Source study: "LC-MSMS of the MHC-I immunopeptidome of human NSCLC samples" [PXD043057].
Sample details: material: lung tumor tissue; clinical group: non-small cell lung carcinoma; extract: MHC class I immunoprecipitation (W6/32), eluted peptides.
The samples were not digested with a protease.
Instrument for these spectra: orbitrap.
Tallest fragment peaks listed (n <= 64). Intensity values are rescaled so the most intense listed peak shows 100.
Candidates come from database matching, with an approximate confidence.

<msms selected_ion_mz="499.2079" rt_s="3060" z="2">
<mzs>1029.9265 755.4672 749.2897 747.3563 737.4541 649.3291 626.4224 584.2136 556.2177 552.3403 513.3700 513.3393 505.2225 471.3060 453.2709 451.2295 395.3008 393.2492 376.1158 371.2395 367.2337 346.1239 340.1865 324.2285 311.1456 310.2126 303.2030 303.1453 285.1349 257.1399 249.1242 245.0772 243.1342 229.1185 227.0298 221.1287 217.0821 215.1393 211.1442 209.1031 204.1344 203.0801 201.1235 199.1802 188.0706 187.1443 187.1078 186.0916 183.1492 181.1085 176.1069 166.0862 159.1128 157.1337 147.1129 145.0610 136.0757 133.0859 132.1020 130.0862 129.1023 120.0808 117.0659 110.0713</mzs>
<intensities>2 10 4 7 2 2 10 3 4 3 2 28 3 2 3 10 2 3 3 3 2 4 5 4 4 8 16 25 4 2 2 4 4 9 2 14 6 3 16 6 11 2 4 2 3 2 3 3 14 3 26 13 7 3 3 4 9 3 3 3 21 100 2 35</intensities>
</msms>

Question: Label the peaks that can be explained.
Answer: y1 +F (166.0862), y2 +H (303.1453), y4 +MA (505.2225), y6 +DE (749.2897), b2 +FT (249.1242), y2-H2O (285.1349), a2 (221.1287), TDE internal (346.1239), DEM internal (376.1158), immonium H (110.0713), immonium F (120.0808)

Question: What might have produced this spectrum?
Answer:
  FTDEMAHF (confidence 95%)
Probably mixed in: GSVELPIVGK, charge 2, m/z 499.80; its peaks: b2 (145.0610), y1 (147.1129), y2 (204.1344), y3 (303.2030), y5 (513.3393), y6 (626.4224), y7 (755.4672)